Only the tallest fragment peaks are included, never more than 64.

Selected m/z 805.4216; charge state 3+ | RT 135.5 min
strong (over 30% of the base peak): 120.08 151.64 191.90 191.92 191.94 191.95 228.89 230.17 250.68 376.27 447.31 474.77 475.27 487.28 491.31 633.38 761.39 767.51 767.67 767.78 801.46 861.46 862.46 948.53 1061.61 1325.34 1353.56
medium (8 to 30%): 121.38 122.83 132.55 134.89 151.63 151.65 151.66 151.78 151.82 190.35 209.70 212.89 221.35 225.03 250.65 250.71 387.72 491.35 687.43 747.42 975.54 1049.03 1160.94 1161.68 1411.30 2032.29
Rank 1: (tmt)-TLTAANFIMDM(ox)VNNGEAK(tmt), weak, 60% / (tmt)-TLTAANFIM(ox)DMVNNGEAK(tmt), weak, 40%
The doubt is over which residue is modified.
Identified fragments under the best match: b6 801.46, b7 948.53, imm F 120.08, b8 1061.61, y4 633.38, intact tag 230.17, y1 376.27, y6 861.46, y2 447.31, b5 687.43, y5 747.42

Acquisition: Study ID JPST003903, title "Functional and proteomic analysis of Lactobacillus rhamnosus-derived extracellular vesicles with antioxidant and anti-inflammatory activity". This sample is of Lacticaseibacillus rhamnosus origin. Cleaved with trypsin. Fragmented by HCD.